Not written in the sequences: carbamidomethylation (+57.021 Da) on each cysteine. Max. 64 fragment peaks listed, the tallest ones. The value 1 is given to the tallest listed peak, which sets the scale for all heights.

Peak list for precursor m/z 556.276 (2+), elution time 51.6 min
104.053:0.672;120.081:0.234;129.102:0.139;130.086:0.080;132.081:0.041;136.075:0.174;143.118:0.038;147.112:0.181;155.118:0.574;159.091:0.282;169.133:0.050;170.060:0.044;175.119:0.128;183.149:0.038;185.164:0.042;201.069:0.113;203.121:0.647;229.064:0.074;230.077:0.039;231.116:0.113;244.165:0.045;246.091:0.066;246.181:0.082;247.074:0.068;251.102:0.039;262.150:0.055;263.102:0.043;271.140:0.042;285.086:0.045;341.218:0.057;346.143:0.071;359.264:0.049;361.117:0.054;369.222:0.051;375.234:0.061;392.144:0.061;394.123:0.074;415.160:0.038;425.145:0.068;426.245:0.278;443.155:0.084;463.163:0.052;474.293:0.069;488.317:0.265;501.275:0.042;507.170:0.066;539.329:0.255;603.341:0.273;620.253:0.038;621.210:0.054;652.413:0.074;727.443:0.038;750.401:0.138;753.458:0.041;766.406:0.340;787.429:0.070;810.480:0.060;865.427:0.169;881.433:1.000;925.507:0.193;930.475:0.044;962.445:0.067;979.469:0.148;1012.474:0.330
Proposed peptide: VMDYDLLSR
Confidence: 80%
Next best: VMDYDLISR (20%)
Observed mass: 1110.537 Da
Ion assignments (best match): 104.053 is imm M | 136.075 is imm Y | 175.119 is y1+ | 203.121 is a2+ | 231.116 is b2+ | 247.074 is int(MD) | 262.150 is y2+ | 346.143 is b3+ | 375.234 is y3+ | 394.123 is int(DYD) | 488.317 is y4+ | 603.341 is y5+ | 766.406 is y6+ | 881.433 is y7+ | 1012.474 is y8+

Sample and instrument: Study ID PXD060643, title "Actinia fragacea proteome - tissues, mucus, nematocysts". The sample analysed here came from Actinia fragacea. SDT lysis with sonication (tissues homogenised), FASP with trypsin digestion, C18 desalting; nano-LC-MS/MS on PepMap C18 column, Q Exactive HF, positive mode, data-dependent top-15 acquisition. The sample: material: nematocysts; extract: SDT buffer protein extract, trypsin digest. The protein sample was treated with trypsin for digestion. The instrument used was Q Exactive HF.